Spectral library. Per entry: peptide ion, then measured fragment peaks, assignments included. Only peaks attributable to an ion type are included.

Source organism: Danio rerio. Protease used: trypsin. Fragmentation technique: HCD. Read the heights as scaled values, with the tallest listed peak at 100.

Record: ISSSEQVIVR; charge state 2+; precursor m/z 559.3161
147.08 4 internal-SS-CO
157.06 3 internal-SS-H2O
158.09 5 y1-NH3
173.13 31 a2
175.07 5 internal-SS
175.12 33 y1
183.11 8 b2-H2O
201.12 24 b2
213.16 2 internal-VI
228.14 2 internal-QV
230.11 3 internal-EQ-CO
240.10 2 internal-EQ-H2O
258.11 3 internal-EQ
270.15 7 b3-H2O
274.19 12 y2
387.27 16 y3
406.74 2 y7-H2O^2
450.25 3 y8-H2O^2
486.34 17 y4
597.38 3 y5-NH3
614.40 28 y5
743.44 21 y6
830.48 30 y7
899.50 5 y8-H2O
917.51 84 y8
986.53 9 y9-H2O
1004.54 100 y9
Est. probability: 0.99

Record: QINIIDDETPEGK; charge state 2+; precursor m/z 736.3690
171.11 6 internal-TP-CO
199.11 6 internal-TP
200.14 17 internal-IN-CO
204.13 26 y2
214.16 70 a2
224.14 12 b2-H2O
225.12 15 b2-NH3
227.10 7 internal-PE
228.13 13 internal-IN
242.15 20 b2
284.12 7 internal-PEG
315.17 5 y3-H2O
338.18 16 b3-H2O
339.17 55 b3-NH3
341.22 4 internal-INI
356.19 25 b3
412.22 9 y4-H2O
430.23 100 y4
451.27 10 b4-H2O
452.25 13 b4-NH3
461.15 5 internal-DDET
469.28 7 b4
531.28 18 y5
660.32 12 y6
679.38 5 b6-H2O
727.36 23 p-H2O^2
775.35 16 y7
794.40 5 b7-H2O
872.37 5 y8-H2O
890.38 54 y8
923.45 6 b8-H2O
985.45 5 y9-H2O
1003.46 66 y9
1024.50 7 b9-H2O
1116.54 14 y10
1213.56 6 y11-NH3
1230.59 45 y11
Est. probability: 0.99